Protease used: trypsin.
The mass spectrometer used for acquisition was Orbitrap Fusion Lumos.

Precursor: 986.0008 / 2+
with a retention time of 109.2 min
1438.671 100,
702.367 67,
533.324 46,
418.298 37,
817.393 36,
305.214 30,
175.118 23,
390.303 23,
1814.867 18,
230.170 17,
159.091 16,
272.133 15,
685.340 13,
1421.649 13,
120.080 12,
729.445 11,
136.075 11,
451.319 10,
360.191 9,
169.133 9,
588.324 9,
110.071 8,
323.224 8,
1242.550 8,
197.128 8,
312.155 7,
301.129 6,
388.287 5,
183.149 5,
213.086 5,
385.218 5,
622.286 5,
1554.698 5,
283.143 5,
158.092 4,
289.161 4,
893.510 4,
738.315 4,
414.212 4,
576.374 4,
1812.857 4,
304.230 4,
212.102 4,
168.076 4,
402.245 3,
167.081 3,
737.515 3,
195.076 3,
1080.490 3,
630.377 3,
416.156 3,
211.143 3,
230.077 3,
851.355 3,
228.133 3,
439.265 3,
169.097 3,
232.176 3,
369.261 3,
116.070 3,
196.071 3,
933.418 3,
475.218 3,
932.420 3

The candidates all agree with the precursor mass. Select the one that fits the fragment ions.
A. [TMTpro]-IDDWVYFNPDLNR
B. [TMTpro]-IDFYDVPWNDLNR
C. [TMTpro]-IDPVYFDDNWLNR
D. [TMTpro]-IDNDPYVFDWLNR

Best fit: C
b and y ions matched in the spectrum: 6 for A, 7 for B, 13 for C and 7 for D.

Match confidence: confident
Explained peaks: 120.080 -> immonium F; 136.075 -> immonium Y; 158.092 -> y1-NH3; 159.091 -> immonium W; 169.133 -> int PV-CO; 175.118 -> y1; 197.128 -> int PV; 213.086 -> int DP; 228.133 -> int LN; 230.077 -> int DN; 272.133 -> y2-NH3; 289.161 -> y2; 301.129 -> int NW; 305.214 -> intact tag; 312.155 -> int DPV; 360.191 -> int PVY; 385.218 -> y3-NH3; 390.303 -> a1; 402.245 -> y3; 414.212 -> int NWL; 416.156 -> int DNW; 418.298 -> b1; 475.218 -> int DPVY; 533.324 -> b2; 588.324 -> y4; 622.286 -> int PVYFD; 630.377 -> b3; 685.340 -> y5-NH3; 702.367 -> y5; 729.445 -> b4; 817.393 -> y6; 932.420 -> y7; 933.418 -> y7 isotope; 1242.550 -> y9; 1421.649 -> y11-NH3; 1438.671 -> y11